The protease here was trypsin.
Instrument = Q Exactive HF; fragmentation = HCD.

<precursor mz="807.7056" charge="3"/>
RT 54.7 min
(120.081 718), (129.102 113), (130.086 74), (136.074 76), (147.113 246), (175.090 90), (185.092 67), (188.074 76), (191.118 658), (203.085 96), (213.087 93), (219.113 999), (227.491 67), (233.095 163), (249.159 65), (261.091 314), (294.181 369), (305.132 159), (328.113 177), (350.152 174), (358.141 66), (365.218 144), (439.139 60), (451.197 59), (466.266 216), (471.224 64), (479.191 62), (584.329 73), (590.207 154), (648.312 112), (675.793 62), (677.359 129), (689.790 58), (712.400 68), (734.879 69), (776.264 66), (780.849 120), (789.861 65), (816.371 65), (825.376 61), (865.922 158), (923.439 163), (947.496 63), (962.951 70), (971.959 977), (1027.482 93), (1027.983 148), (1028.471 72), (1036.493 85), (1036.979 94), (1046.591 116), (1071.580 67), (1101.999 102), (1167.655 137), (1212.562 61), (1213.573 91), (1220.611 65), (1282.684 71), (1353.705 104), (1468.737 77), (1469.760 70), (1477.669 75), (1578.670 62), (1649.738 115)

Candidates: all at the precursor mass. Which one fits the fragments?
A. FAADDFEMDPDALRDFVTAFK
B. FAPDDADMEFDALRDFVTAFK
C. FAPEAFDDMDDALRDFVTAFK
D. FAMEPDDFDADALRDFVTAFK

The answer is FAMEPDDFDADALRDFVTAFK, option D. Matched b and y ions per candidate: 10 for A, 10 for B, 10 for C and 20 for D.

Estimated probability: 99%
Matched peaks:
ion	m/z
b2	219.113
y17²⁺	971.959
imm(F)	120.081
a2	191.118
y2	294.181
int ME	261.091
y1	147.113
y4	466.266
int PDD	328.113
b3	350.152
y16²⁺	923.439
int ME-CO	233.095
y15²⁺	865.922
int PDDFD	590.207
y18-NH3²⁺	1027.983
y3	365.218
y10	1167.655
y12²⁺	677.359
y1-H2O	129.102
y12	1353.705
y19²⁺	1101.999
int AM	203.085
int PD	213.087
y18-H2O²⁺	1027.482
int AM-CO	175.090
y18²⁺	1036.493
y13	1468.737
y1-NH3	130.086
y10²⁺	584.329
y11	1282.684
y17-H2O²⁺	962.951
y13²⁺	734.879
y6	712.400
int PD-CO	185.092
int MEP	358.141
b4	479.191
a4	451.197